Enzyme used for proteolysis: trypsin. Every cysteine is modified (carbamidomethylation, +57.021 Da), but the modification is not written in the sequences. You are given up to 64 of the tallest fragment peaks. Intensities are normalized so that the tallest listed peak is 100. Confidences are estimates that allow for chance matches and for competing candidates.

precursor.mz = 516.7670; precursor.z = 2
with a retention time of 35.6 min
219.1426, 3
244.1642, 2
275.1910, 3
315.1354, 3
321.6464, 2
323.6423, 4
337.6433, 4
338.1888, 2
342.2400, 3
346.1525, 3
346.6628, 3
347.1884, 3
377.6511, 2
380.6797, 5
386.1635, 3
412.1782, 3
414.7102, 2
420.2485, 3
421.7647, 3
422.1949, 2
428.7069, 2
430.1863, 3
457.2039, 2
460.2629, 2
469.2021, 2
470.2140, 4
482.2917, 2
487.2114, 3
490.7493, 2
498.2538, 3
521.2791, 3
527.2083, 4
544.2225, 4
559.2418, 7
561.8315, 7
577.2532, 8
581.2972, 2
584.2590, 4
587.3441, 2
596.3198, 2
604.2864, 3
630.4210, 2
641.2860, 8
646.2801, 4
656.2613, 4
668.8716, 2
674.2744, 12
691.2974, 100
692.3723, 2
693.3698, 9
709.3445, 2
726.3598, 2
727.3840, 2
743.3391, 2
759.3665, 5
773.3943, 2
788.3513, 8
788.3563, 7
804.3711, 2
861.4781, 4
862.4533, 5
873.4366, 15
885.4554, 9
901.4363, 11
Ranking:
* FGDKENPLL (95%)
Modified residues: none; Monoisotopic mass: 1031.5288 Da; Share of listed intensity explained: 55%; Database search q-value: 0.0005; Neutral mass: 1031.519 Da; Cleavage: one end was not made by the enzyme; Order taken from the database: G2-E5
Fragment ions: 691.2974 b6 | 873.4366 a8 | 674.2744 b6-NH3 | 901.4363 b8 | 885.4554 y8 | 577.2532 b5 | 559.2418 b5-H2O | 788.3563 b7 | 337.6433 b6-NH3++ | 342.2400 y3 | 487.2114 int DKEN | 346.1525 b6++ | 386.1635 b7-NH3++ | 430.1863 int GDKE